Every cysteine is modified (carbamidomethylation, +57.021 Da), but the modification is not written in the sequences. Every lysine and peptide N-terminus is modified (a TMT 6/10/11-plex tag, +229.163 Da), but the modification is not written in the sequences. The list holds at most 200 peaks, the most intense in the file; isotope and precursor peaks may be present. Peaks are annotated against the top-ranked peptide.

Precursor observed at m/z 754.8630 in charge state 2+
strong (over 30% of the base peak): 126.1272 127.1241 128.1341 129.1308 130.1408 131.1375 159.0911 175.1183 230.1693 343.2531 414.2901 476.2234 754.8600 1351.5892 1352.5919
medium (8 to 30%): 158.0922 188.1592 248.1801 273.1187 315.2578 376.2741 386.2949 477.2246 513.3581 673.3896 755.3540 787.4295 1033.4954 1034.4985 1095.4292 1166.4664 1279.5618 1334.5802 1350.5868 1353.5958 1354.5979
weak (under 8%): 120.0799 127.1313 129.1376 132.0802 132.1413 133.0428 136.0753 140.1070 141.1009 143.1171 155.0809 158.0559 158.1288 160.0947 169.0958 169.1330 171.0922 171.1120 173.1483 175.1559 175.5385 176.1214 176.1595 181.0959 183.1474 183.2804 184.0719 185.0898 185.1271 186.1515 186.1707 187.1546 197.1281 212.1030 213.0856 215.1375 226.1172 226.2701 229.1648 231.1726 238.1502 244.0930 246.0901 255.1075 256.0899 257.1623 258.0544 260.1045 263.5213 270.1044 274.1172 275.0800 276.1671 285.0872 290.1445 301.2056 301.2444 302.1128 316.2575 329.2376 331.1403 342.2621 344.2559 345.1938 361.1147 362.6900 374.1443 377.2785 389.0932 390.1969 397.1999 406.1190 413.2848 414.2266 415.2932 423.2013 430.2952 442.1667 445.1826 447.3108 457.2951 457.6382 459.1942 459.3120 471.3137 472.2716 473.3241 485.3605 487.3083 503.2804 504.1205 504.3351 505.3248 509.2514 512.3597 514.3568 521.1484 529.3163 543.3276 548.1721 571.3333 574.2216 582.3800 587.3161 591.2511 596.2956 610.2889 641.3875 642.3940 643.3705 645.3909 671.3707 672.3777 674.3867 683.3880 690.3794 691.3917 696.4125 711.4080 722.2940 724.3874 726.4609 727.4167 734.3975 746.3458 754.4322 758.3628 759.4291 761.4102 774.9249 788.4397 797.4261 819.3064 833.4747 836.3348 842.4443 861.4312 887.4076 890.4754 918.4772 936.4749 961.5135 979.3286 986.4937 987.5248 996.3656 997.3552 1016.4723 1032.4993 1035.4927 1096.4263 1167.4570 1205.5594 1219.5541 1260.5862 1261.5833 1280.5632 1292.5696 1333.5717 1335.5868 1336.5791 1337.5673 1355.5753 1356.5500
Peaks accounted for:
* 175.1183 = y1
* 290.1445 = y2
* 476.2234 = y3
* 591.2511 = y4
* 722.2940 = y5
* 836.3348 = y6
* 996.3656 = y7
* 1095.4292 = y8
* 1166.4664 = y9
* 343.2531 = b1
* 414.2901 = b2
* 513.3581 = b3
* 673.3896 = b4
* 787.4295 = b5
* 918.4772 = b6
* 1033.4954 = b7
* 158.0922 = y1-NH3
* 273.1187 = y2-NH3
* 459.1942 = y3-NH3
* 574.2216 = y4-NH3
* 819.3064 = y6-NH3
* 979.3286 = y7-NH3
* 1016.4723 = b7-NH3
* 315.2578 = a1
* 386.2949 = a2
* 485.3605 = a3
* 645.3909 = a4
* 890.4754 = a6
* 746.3458 = p-NH3++
* 754.8600 = p++
* 143.1171 = AV-CO internal
* 171.1120 = AV internal
* 246.0901 = NM internal
* 260.1045 = VC internal
* 274.1172 = DW-CO internal
* 275.0800 = CN internal
* 302.1128 = DW internal
* 331.1403 = AVC internal
* 361.1147 = NMD internal
* 406.1190 = CNM internal
* 445.1826 = AVCN internal
* 521.1484 = CNMD internal
* 133.0428 = C(cam) immonium
* 159.0911 = W immonium
* 230.1693 = tag ion
* 126.1272 = reporter ion
* 127.1241 = reporter ion
* 127.1313 = reporter ion
* 128.1341 = reporter ion
* 129.1308 = reporter ion
* 129.1376 = reporter ion
* 130.1408 = reporter ion
* 131.1375 = reporter ion
* 132.1413 = reporter ion M+1
* 160.0947 = W immonium M+1
* 176.1214 = y1 M+1
* 231.1726 = tag ion M+1
* 344.2559 = b1 M+1
* 415.2932 = b2 M+1
* 477.2246 = y3 M+1
* 514.3568 = b3 M+1
* 674.3867 = b4 M+1
* 788.4397 = b5 M+1
* 1034.4985 = b7 M+1
* 1035.4927 = b7 M+2
* 1096.4263 = y8 M+1
Leading candidate: LAVCNMDWDR 99%
Elemental formula: C61[13C]4H102N17[15N]O19S2
Backbone bonds with an ion: 9 of 9
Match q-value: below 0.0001
Organism: Homo sapiens
Neutral mass: 1507.711 Da

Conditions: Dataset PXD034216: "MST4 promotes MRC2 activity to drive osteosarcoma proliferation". Organism of origin: Homo sapiens. Proteins were subjected to digestion with trypsin. Tandem mass spectra were obtained on Orbitrap Fusion by means of HCD fragmentation.